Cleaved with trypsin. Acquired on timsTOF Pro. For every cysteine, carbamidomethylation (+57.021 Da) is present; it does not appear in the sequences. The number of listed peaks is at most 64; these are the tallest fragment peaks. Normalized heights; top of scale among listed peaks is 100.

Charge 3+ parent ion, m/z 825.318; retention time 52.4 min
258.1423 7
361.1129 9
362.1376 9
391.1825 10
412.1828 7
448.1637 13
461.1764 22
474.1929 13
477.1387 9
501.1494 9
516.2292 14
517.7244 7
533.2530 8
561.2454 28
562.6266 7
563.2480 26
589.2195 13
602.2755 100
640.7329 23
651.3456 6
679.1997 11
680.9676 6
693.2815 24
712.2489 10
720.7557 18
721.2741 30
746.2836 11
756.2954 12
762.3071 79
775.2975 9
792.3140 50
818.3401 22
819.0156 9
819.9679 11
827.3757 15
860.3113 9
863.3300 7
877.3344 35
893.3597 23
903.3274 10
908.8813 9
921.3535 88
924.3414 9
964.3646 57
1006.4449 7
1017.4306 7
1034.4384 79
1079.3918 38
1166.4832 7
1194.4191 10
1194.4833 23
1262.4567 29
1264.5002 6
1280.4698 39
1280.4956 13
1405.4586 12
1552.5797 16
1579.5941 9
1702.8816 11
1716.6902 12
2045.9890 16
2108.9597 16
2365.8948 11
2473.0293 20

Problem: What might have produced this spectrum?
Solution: WGM(+15.99)GICAELCSNDSDCPNDEK
Match confidence: 0.99

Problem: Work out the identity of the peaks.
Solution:
  602.2755 y5
  921.3535 b8
  762.3071 y6
  1034.4384 b9
  964.3646 y8
  792.3140 b7
  1280.4698 y11
  1079.3918 y9
  877.3344 y7
  721.2741 b6
  1262.4567 y11-H2O
  561.2454 b5
  693.2815 a6
  640.7329 y11 2+
  893.3597 a8
  1194.4833 b10
  720.7557 y12 2+
  448.1637 b4
  391.1825 y3
  712.2489 y12-NH3 2+
  1579.5941 b14-H2O
  860.3113 y7-NH3
  477.1387 int CSND
  533.2530 a5
  1166.4832 a10
  1006.4449 a9
  258.1423 y2-H2O

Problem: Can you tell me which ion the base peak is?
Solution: The peak at m/z 602.2755 is assigned to y5, which represents the last 5 residues (PNDEK), charge 1+.

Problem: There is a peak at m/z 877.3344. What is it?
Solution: Identity of m/z 877.3344: y7 - the last 7 residues (DCPNDEK), charge 1+.